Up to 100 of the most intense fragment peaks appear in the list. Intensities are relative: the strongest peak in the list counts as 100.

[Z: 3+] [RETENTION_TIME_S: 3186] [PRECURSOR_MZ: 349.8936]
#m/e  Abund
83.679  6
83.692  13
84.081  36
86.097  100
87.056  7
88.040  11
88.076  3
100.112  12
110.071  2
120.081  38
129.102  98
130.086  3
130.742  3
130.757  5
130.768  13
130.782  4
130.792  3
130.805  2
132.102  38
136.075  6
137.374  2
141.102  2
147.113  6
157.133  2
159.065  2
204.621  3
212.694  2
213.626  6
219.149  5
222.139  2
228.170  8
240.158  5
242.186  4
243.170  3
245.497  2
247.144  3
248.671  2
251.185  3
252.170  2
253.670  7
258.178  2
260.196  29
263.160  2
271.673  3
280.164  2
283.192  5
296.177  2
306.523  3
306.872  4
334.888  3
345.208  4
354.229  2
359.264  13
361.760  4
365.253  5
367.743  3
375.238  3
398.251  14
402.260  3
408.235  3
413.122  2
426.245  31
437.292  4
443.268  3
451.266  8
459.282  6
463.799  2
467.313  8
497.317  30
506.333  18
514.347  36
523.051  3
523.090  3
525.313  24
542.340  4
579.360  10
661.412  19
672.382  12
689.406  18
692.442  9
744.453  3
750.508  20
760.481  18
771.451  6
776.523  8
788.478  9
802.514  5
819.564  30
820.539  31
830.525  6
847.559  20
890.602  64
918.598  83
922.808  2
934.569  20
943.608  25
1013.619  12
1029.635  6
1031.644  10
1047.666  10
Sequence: KRASVFVKL (99%)
Modified residues: none; Calculated monoisotopic mass: 1046.6600 Da; Error: -1.0 ppm; Cleavages seen: 5 of 8; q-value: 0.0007; Precursor neutral mass: 1046.659 Da
Assignments: {"Imm-K-NH3": 84.081, "Imm-L/I": 86.097, "Imm-F": 120.081, "y1": 132.102, "b4-NH3(2+)": 213.626, "b4(2+)": 222.139, "y2-H2O": 242.186, "y2-NH3": 243.170, "y4(2+)": 253.670, "y2": 260.196, "b5-NH3(2+)": 263.160, "b5(2+)": 271.673, "b6(2+)": 345.208, "y3": 359.264, "internal-FVK": 375.238, "b4-NH3": 426.245, "b4": 443.268, "y4": 506.333, "a5": 514.347, "b5-NH3": 525.313, "b5": 542.340, "a6": 661.412, "b6-NH3": 672.382, "b6": 689.406, "a7": 760.481, "b7-NH3": 771.451, "b7": 788.478, "prec": 1047.666}

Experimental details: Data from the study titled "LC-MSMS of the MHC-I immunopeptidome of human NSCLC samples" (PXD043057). The biological source of the sample is Homo sapiens. Peptides analyzed as is, no protease digest. The instrument in this experiment was orbitrap.